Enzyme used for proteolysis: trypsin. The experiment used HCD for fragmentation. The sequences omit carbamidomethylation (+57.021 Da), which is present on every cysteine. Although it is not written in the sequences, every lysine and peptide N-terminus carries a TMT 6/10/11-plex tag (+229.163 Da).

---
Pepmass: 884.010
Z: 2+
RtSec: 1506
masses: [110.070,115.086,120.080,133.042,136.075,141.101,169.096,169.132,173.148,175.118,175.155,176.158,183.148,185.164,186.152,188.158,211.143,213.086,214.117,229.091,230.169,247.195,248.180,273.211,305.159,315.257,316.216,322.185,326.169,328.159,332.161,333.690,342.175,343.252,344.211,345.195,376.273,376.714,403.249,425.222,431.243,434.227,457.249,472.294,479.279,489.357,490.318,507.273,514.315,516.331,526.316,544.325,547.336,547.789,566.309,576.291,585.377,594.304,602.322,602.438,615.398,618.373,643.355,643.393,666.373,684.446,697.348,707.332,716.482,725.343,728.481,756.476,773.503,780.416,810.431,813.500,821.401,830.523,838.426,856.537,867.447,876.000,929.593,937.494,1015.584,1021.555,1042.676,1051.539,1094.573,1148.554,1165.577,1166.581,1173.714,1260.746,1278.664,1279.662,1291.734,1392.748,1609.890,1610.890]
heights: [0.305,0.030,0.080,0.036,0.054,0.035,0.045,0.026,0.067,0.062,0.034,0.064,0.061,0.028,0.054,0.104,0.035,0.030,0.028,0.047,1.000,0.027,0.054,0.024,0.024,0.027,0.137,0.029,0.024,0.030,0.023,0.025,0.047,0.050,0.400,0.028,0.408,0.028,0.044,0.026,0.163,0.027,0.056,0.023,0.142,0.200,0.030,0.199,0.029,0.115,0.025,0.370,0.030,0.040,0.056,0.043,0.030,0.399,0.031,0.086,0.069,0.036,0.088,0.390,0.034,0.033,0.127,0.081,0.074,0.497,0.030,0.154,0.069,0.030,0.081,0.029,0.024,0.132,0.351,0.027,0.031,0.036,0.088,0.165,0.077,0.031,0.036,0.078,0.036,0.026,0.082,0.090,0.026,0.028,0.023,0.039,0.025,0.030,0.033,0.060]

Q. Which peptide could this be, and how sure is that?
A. NYSMIVNNLLK
How sure: 0.99

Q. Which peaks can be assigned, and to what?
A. Y immonium 136.075; internal-VN 214.117; internal-NN 229.091; tag ion 230.169; a1 316.216; internal-VNN 328.159; internal-SMI 332.161; internal-NNL 342.175; b1 344.211; y1 376.273; a2 479.279; y2 489.357; b2 507.273; a3 566.309; b3-H2O 576.291; b3 594.304; y3 602.438; a4 697.348; b4-H2O 707.332; y4 716.482; b4 725.343; a5 810.431; y5-NH3 813.500; b5-NH3 821.401; y5 830.523; b5 838.426; y6 929.593; b6 937.494; y7 1042.676; b7 1051.539; b8-NH3 1148.554; b8 1165.577; b8 iso1 1166.581; y8 1173.714; y9 1260.746; b9 1278.664

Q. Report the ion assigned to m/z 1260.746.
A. Assignment for m/z 1260.746: y9, i.e. the last 9 residues (SMIVNNLLK), charge 1+.

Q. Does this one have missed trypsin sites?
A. No site was missed.

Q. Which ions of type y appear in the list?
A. y1, y2, y3, y4, y5, y6, y7, y8 and y9.